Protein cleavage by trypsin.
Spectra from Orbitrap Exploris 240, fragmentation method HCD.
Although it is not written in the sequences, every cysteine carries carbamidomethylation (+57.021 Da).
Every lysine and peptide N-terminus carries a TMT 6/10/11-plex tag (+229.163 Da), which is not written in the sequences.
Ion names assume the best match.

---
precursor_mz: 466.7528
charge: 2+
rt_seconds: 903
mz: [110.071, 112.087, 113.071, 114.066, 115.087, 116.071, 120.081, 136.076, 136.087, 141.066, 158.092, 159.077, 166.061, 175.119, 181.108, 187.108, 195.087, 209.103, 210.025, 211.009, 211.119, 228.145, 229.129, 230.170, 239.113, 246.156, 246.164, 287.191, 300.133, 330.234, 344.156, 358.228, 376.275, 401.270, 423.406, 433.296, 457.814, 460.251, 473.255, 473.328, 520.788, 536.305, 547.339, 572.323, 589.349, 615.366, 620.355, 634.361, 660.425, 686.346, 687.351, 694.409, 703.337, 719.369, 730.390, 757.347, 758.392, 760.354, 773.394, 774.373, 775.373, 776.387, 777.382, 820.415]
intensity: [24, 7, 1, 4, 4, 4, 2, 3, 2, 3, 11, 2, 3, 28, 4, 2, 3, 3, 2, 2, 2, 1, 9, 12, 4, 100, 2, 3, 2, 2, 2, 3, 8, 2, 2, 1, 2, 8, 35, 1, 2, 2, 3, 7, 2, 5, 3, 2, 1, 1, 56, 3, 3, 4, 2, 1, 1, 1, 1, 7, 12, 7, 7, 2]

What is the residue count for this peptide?
The peptide is 7 residues long.

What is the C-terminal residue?
Arginine (R)

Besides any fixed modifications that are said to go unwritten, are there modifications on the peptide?
Modifications to report: none.

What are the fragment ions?
112.087 = imm R-17 | 158.092 = y1-17 | 175.119 = y1 | 228.145 = y2-18 | 229.129 = y2-17 | 230.170 = cleaved tag | 246.156 = y2 | 287.191 = b1 | 330.234 = a2 | 344.156 = y3-17 | 358.228 = b2 | 460.251 = y4 | 473.255 = b3 | 572.323 = b4 | 687.351 = b5 | 730.390 = a6 | 758.392 = b6

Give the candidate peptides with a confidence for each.
GADVDAR, near certain

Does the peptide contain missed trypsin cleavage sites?
None were missed.

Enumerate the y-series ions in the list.
y1, y2 and y4.

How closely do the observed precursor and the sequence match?
Using the theoretical m/z of 466.7536, one obtains an error of -1.7 ppm.